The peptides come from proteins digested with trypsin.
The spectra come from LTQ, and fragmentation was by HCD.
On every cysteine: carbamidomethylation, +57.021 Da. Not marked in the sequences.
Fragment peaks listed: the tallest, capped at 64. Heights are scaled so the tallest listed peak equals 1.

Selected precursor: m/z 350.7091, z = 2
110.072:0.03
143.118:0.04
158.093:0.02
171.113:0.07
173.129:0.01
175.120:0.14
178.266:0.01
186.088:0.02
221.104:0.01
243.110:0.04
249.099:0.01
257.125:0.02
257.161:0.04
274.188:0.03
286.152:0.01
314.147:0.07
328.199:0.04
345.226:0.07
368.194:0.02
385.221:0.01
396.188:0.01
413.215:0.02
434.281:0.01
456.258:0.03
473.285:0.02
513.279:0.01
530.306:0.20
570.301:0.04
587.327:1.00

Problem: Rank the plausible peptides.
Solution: IGGQAVR [0.99]

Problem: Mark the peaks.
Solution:
- y6, 587.327
- y5, 530.306
- y1, 175.120
- y3, 345.226
- GGQA internal, 314.147
- b2, 171.113
- y6-NH3, 570.301
- a2, 143.118
- GGQ internal, 243.110
- y3-NH3, 328.199
- y2-NH3, 257.161
- y4-NH3, 456.258
- y2, 274.188
- y4, 473.285
- y1-NH3, 158.093
- GQA internal, 257.125
- GQ internal, 186.088
- y5-NH3, 513.279

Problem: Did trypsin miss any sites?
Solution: No site was missed.

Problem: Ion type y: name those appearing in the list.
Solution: y1, y2, y3, y4, y5 and y6.

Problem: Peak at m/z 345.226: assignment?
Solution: The identity of the m/z 345.226 peak is y3: the last 3 residues (AVR), charge 1+.